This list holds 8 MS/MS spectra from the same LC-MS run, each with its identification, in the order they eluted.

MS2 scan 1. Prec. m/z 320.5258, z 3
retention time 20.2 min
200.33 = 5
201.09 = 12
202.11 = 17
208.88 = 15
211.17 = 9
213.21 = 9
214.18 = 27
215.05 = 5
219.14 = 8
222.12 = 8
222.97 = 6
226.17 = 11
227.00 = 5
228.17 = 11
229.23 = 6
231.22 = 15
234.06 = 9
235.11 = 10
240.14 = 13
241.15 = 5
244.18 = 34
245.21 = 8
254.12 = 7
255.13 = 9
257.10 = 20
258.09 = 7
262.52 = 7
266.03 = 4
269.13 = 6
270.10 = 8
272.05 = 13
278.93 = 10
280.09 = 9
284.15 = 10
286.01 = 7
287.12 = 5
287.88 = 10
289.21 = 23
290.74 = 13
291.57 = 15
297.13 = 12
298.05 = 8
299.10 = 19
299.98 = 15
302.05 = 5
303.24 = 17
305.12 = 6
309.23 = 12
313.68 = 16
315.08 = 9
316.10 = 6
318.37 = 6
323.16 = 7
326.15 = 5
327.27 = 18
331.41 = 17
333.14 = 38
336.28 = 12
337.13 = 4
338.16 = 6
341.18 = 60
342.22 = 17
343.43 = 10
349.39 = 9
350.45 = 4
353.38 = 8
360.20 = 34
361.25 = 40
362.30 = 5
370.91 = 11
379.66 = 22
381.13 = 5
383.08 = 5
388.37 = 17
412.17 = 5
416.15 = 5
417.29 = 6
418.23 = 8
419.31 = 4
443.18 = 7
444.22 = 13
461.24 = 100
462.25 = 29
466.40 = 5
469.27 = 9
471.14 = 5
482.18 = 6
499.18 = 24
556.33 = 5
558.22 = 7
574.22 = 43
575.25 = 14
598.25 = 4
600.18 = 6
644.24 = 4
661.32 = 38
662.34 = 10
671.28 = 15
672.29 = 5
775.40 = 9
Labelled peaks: 303.24 (y2 +KR); 360.20 (y3 +G); 461.24 (y4 +T); 231.22 (y4++); 574.22 (y5 +L); 287.88 (y5++); 661.32 (y6 +S); 331.41 (y6++); 775.40 (y7 +N); 388.37 (y7++); 299.10 (b3 +ALN); 499.18 (b5 +SL); 600.18 (b6 +T); 462.25 (y4 M+1); 575.25 (y5 M+1); 662.34 (y6 M+1)
Candidate: ALNSLTGKR 99%
Mods: none
Error: -0.4 ppm
Bond coverage: 6 of 8
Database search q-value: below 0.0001
Order not shown by the fragments: A1-L2, K8-R9

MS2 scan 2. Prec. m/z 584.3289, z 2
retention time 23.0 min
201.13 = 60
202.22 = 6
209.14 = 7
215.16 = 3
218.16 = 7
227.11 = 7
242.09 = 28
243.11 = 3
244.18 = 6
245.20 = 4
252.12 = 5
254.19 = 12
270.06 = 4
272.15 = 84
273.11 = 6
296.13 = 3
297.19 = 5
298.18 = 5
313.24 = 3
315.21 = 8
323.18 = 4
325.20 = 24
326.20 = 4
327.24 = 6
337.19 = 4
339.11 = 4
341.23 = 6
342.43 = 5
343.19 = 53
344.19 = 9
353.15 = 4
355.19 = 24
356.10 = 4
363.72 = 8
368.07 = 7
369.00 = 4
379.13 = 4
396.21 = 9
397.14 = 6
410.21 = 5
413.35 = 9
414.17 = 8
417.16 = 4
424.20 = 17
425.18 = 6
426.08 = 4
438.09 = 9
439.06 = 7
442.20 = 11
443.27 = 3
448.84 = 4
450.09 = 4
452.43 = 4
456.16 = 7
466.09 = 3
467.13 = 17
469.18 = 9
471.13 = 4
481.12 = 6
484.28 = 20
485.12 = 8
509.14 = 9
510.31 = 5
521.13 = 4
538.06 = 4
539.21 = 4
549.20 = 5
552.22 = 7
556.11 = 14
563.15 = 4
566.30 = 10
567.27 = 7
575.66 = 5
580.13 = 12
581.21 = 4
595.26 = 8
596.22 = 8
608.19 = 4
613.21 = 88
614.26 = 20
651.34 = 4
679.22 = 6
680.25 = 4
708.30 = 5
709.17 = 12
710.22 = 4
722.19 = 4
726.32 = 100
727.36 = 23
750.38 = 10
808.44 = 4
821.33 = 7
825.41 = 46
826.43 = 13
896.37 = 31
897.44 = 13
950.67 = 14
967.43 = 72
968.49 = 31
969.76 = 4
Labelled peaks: 218.16 (y2 +AK); 355.19 (y3 +H); 469.18 (y4 +N); 556.11 (y5 +S); 613.21 (y6 +G); 726.32 (y7 +L); 825.41 (y8 +V); 413.35 (y8++); 896.37 (y9 +A); 967.43 (y10 +A); 484.28 (y10++); 201.13 (b2 +TV); 272.15 (b3 +A); 343.19 (b4 +A); 442.20 (b5 +V); 337.19 (y3-H2O); 539.21 (y5-NH3); 596.22 (y6-NH3); 708.30 (y7-H2O); 254.19 (b3-H2O); 325.20 (b4-H2O); 424.20 (b5-H2O); 244.18 (a3); 315.21 (a4); 356.10 (y3 M+1); 425.18 (b5-H2O M+1); 443.27 (b5 M+1); 614.26 (y6 M+1); 727.36 (y7 M+1); 826.43 (y8 M+1); 897.44 (y9 M+1); 968.49 (y10 M+1)
Candidate: TVAAVLGSNHAK 99%
Mods: none
Error: +2.1 ppm
Bond coverage: 9 of 11
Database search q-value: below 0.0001
Order not shown by the fragments: T1-V2, A11-K12

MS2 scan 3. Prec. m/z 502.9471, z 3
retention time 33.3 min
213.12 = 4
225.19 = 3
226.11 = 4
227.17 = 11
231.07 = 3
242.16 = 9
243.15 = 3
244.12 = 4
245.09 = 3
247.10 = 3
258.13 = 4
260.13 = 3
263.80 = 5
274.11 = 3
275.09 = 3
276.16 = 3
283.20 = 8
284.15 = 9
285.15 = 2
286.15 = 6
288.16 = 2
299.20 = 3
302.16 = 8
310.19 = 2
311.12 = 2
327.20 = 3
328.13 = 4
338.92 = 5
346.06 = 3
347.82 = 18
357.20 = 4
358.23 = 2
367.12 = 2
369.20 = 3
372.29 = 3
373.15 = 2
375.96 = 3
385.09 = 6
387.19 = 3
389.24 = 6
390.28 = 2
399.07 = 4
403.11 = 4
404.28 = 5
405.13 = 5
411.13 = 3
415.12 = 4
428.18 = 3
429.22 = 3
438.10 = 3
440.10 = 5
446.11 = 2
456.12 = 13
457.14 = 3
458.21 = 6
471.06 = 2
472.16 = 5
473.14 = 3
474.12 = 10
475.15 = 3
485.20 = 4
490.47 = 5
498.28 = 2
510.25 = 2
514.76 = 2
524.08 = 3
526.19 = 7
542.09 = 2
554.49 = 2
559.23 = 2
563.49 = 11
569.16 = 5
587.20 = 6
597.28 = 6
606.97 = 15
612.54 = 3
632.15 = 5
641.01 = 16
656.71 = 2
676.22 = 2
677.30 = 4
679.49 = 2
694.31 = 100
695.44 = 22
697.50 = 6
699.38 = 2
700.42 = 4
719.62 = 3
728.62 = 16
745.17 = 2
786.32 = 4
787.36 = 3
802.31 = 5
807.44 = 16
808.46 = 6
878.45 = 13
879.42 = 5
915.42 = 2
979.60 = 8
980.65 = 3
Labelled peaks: 288.16 (y2 +LR); 389.24 (y3 +T); 526.19 (y4 +H); 597.28 (y5 +A); 694.31 (y6 +P); 347.82 (y6++); 807.44 (y7 +L); 878.45 (y8 +A); 979.60 (y9 +T); 641.01 (y12++ +GDE); 227.17 (b2 +II); 284.15 (b3 +G); 456.12 (b9++); 390.28 (y3 M+1); 695.44 (y6 M+1); 808.46 (y7 M+1); 879.42 (y8 M+1); 980.65 (y9 M+1)
Candidate: IIGDETALPAHTLR 99%
Mods: none
Error: -0.5 ppm
Bond coverage: 10 of 13
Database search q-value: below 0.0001
Order not shown by the fragments: D4-E5, L13-R14

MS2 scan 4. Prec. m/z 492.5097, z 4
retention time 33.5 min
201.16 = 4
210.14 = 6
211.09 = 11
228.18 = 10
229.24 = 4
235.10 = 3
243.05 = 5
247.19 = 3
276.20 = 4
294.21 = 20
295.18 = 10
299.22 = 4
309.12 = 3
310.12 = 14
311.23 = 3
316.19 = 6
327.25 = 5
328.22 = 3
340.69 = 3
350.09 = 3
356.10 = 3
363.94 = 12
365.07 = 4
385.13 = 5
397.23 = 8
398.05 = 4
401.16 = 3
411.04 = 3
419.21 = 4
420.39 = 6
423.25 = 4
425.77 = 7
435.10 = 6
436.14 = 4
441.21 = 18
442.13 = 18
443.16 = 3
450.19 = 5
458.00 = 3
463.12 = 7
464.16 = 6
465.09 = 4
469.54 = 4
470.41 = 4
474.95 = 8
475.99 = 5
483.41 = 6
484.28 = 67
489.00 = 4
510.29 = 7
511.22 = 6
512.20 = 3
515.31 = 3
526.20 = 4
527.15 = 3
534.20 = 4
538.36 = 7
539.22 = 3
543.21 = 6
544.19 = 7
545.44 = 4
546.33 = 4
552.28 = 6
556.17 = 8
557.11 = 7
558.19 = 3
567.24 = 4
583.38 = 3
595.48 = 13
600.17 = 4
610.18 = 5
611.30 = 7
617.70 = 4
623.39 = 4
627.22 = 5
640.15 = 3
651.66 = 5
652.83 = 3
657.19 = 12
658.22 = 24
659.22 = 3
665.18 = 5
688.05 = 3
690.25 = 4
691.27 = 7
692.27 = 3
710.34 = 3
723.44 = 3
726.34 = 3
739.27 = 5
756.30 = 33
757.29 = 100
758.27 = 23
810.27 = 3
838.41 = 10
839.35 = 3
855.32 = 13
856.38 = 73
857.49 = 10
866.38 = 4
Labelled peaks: 310.12 (y2 +YK); 423.25 (y3 +I); 552.28 (y4 +E); 757.29 (y12++); 228.18 (b4++); 611.30 (b5 +R); 726.34 (b6 +D); 363.94 (b6++); 595.48 (b10++); 397.23 (b10+++)
Candidate: VAHFRDPDHNLIEIYK 99%
Mods: none
Error: +1.8 ppm
Bond coverage: 7 of 15
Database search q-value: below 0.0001
Order not shown by the fragments: V1-F4, P7-N10, Y15-K16

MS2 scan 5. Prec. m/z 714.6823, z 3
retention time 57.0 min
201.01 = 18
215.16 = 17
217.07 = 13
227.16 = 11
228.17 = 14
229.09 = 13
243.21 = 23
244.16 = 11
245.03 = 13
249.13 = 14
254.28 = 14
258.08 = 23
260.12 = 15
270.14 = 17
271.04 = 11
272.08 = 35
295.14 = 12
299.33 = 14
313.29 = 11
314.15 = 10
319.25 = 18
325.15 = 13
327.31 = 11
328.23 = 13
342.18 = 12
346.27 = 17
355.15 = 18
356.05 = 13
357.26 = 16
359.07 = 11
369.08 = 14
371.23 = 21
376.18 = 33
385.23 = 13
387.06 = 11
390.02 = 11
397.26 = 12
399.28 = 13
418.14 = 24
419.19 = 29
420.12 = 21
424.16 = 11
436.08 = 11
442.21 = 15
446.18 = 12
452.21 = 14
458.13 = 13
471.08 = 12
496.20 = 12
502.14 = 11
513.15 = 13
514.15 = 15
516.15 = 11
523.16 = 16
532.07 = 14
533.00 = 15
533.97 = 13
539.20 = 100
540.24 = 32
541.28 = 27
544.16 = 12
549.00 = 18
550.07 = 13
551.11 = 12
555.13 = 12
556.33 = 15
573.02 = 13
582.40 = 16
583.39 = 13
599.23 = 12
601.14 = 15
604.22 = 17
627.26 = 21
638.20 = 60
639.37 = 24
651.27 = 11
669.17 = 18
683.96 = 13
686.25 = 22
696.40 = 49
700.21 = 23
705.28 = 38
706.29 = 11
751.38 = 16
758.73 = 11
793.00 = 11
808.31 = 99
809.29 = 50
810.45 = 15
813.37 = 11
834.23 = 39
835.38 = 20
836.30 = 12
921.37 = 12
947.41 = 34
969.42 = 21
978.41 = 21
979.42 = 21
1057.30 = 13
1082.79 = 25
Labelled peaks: 260.12 (y2 +LK); 604.22 (y5 +SQE); 705.28 (y6 +T); 834.23 (y7 +E); 947.41 (y8 +L); 696.40 (b6); 813.37 (b14++); 808.31 (b7-NH3); 706.29 (y6 M+1); 809.29 (b7-NH3 M+1); 835.38 (y7 M+1)
Candidate: AAYDQFEQELLETSQELK 90%
Mods: none
Error: +4.0 ppm
Bond coverage: 7 of 17
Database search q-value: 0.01
Order not shown by the fragments: A1-F6, E7-L10, Q15-E16, L17-K18

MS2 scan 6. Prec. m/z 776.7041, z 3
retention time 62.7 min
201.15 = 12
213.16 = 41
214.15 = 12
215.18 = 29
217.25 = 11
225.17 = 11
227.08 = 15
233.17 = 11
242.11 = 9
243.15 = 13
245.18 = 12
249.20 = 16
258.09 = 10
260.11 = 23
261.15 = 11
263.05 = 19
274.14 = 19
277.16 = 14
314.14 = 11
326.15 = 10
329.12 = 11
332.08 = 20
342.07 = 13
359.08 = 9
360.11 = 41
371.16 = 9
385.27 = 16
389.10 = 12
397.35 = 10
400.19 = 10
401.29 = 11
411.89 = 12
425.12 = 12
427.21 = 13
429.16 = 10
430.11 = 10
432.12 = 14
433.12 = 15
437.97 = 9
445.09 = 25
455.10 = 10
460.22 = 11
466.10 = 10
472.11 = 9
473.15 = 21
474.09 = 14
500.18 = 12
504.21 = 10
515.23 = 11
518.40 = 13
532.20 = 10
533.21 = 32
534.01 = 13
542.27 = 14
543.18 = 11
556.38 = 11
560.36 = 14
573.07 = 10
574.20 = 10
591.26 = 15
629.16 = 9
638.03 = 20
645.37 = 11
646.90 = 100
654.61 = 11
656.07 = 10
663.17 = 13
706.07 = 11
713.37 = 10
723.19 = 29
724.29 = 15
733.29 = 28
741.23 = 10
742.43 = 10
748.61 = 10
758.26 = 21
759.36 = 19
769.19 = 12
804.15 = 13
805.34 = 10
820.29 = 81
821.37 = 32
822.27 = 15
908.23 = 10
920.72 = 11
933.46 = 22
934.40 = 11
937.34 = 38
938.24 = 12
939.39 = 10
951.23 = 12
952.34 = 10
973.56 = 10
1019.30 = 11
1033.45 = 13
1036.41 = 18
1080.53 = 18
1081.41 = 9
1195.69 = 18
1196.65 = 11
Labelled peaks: 260.11 (y2 +IK); 432.12 (y4 +GD); 533.21 (y5 +T); 733.29 (y7 +SL); 820.29 (y8 +S); 933.46 (y9 +L); 1080.53 (y10 +F); 646.90 (y12++ +PD); 1033.45 (y20++); 263.05 (b2 +M[Oxidation]D); 723.19 (b7); 937.34 (b9 +VD); 1036.41 (b10 +V); 242.11 (y2-H2O); 243.15 (y2-NH3); 515.23 (y5-H2O); 433.12 (b4-H2O); 1019.30 (b10-NH3); 534.01 (y5 M+1); 724.29 (b7 M+1); 821.37 (y8 M+1); 934.40 (y9 M+1); 938.24 (b9 M+1); 1081.41 (y10 M+1)
Candidate: M[Oxidation]DSTSANVDVPDFLSSLTGDIK 99%
Mods: oxidation on M1
Error: +2.8 ppm
Bond coverage: 11 of 21
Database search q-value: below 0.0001
Order not shown by the fragments: M1-D2, S3-N7, V8-D9, P11-D12, S16-L17, G19-D20, I21-K22

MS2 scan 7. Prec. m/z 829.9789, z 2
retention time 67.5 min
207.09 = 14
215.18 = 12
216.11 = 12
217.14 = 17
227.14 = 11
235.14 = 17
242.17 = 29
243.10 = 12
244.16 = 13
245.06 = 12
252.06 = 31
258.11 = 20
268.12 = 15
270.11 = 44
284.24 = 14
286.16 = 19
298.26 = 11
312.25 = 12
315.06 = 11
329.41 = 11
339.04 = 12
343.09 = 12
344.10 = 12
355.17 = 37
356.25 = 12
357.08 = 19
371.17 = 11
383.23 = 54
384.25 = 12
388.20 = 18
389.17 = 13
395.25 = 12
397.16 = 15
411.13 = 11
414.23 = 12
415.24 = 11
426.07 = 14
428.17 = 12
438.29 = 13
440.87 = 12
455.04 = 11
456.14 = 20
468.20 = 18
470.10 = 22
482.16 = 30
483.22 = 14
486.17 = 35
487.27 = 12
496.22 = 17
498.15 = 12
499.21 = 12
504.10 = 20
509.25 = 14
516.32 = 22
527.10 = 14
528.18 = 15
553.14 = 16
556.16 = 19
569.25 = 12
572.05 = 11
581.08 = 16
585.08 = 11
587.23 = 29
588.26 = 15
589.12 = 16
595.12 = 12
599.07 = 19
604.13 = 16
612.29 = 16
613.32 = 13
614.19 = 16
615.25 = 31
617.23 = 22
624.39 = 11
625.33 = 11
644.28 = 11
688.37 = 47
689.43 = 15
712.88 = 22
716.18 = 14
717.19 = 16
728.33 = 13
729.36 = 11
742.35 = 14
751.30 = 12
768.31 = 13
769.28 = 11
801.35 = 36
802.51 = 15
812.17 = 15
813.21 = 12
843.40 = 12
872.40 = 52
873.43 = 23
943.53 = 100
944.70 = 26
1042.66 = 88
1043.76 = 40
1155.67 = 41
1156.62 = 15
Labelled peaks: 388.20 (y3 +IQK); 516.32 (y4 +Q); 587.23 (y5 +A); 688.37 (y6 +T); 801.35 (y7 +I); 872.40 (y8 +A); 943.53 (y9 +A); 1042.66 (y10 +V); 1155.67 (y11 +I); 235.14 (b2 +FS); 504.10 (b5 +PTA); 617.23 (b6 +I); 716.18 (b7 +V); 371.17 (y3-NH3); 486.17 (b5-H2O); 207.09 (a2); 569.25 (y5-H2O or y11-H2O++); 487.27 (b5-H2O M+1); 588.26 (y5 M+1); 689.43 (y6 M+1); 802.51 (y7 M+1); 873.43 (y8 M+1); 944.70 (y9 M+1); 1043.76 (y10 M+1); 1156.62 (y11 M+1)
Candidate: FSPTAIVAAITAQIQK 99%
Mods: none
Error: +1.8 ppm
Bond coverage: 10 of 15
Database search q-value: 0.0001
Order not shown by the fragments: F1-S2, P3-A5, I14-K16

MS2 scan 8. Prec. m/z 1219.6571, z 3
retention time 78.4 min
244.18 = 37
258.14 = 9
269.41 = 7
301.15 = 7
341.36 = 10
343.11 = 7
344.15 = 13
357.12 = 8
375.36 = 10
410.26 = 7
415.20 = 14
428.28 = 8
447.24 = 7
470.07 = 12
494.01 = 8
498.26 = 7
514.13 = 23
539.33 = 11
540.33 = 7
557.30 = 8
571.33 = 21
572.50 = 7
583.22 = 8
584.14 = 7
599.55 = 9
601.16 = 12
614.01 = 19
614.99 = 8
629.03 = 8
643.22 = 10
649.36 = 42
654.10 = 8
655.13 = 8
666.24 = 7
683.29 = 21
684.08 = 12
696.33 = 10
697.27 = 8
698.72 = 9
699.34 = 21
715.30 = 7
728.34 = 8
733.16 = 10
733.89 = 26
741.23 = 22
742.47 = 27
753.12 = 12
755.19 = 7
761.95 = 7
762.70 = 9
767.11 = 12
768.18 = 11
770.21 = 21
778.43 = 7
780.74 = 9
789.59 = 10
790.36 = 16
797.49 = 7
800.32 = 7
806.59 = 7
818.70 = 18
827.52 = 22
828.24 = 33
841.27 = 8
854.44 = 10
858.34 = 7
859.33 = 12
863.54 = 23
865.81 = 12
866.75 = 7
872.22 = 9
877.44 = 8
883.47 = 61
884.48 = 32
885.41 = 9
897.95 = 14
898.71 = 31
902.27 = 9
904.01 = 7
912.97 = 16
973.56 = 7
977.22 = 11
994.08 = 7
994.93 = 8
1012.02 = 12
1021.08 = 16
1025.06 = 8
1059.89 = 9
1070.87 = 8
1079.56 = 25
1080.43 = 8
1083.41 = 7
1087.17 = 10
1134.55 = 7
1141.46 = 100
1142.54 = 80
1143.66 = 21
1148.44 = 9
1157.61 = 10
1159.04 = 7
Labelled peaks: 244.18 (y2 +PK); 741.23 (y7); 872.22 (y8 +M); 1141.46 (y11 +PAT); 571.33 (y11++); 696.33 (y13++ +SY); 683.29 (b6); 883.47 (b8 +SL); 1079.56 (b10 +PV); 614.01 (b11++ +F); 649.36 (b12++ +A); 827.52 (b16++); 912.97 (b18++ +AV); 977.22 (b19++ +E); 357.12 (y3-H2O); 742.47 (b14++ or a7); 884.48 (b8 M+1); 1080.43 (b10 M+1); 1142.54 (y11 M+1)
Candidate: KLVENVSLPVFAVSLGAVESILSYPATMSHAAMPK 99%
Mods: none
Error: +3.7 ppm
Bond coverage: 13 of 34
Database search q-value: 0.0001
Order not shown by the fragments: K1-V6, S7-L8, P9-V10, V13-G16, A17-V18, S20-L22, S23-Y24, P25-T27, S29-M33, P34-K35

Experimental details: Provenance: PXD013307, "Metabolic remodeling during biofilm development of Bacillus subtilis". Sample from Bacillus subtilis subsp. subtilis NCIB 3610 = ATCC 6051 = DSM 10. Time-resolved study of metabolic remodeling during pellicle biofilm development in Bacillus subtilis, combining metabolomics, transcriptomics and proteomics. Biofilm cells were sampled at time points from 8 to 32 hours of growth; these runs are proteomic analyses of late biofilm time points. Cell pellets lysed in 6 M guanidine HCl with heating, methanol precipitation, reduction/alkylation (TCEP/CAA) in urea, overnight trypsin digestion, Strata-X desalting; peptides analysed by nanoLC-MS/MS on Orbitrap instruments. Digested with trypsin. Fragmentation used: HCD. The fragment scans are low resolution (about ±0.5 m/z).